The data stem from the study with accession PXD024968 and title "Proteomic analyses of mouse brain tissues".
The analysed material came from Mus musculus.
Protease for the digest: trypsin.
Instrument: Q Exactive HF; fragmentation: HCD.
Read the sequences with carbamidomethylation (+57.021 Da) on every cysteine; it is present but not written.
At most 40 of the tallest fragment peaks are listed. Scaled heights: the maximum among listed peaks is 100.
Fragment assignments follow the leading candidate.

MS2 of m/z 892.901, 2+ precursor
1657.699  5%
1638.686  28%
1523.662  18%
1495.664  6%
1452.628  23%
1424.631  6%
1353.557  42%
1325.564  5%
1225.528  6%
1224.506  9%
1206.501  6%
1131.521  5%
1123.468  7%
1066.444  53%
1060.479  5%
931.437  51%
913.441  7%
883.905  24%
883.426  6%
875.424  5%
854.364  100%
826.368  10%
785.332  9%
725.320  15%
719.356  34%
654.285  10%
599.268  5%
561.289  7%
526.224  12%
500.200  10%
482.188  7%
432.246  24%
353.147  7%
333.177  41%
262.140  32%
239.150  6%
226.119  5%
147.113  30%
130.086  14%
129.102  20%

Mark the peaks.
854.36 → b7
1066.44 → b9
931.44 → y9
1353.56 → b12
333.18 → y3
719.36 → y7
262.14 → y2
147.11 → y1
1638.69 → b15
432.25 → y4
1452.63 → b13
129.10 → y1-H2O
1523.66 → b14
725.32 → b6
130.09 → y1-NH3
526.22 → b4
500.20 → internal-PDGTE
654.29 → b5
826.37 → a7
1224.51 → b11
561.29 → y5
1123.47 → b10
1424.63 → a13
1495.66 → a14
1206.50 → b11-H2O
1325.56 → a12
1060.48 → y10
599.27 → internal-PDGTEV
1131.52 → y11

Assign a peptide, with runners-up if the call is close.
(-17.03)-QREEQAEPDGTEVADK [0.99]

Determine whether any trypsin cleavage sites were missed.
1; cleavage was missed after R2.